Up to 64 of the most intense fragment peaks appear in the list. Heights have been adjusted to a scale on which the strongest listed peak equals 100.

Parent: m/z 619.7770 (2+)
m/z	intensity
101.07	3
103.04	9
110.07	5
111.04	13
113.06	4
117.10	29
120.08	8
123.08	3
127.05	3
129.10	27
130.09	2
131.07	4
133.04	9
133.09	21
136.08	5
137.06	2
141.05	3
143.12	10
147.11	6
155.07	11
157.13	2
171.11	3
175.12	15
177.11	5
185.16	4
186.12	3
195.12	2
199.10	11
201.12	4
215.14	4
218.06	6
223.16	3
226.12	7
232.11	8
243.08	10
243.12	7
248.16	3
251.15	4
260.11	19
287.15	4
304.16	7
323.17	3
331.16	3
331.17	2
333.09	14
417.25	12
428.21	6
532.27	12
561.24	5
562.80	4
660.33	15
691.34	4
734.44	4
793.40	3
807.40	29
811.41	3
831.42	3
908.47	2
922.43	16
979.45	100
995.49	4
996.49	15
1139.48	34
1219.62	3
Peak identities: Imm-Q = 101.07, Imm-F = 120.08, Imm-C(cam) = 133.04, y1 = 175.12, int. C[+57.0215]G = 218.06, a2 = 232.11, b2 = 260.11, y2 = 304.16, int. C[+57.0215]GD = 333.09, y3 = 417.25, y4 = 532.27, y9-H2O²⁺ = 561.24, y5 = 660.33, y6 = 807.40, y7 = 922.43, y8 = 979.45, y9 = 1139.48
Suggested sequence: VC[+57.0215]GDFQDIER
Estimated confidence: 0.99
PTMs: carbamidomethylation on C2; Calculated mass: 1237.5397 Da; Mass error: -0.2 ppm; Explained intensity: 52%; Cleavages seen: 9 of 9; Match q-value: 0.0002; Protein match: E3 ubiquitin-protein ligase DTX3L (DTX3L, Q8TDB6); Position in protein: 174-183; Taxon: Homo sapiens; Observed mass: 1237.539 Da; Order not fixed by the main ion series: none

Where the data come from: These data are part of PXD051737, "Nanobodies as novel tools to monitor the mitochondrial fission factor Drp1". The material is from Homo sapiens. The sample: strain: U2OS; material: cell lysate pull-down (bound fraction); extract: nanotrap immunoprecipitation. Proteolysis was carried out with trypsin. Note that the instrument was Q Exactive HF. The peak lists were processed by MaxQuant, which moves fragments of known charge to their 1+ m/z.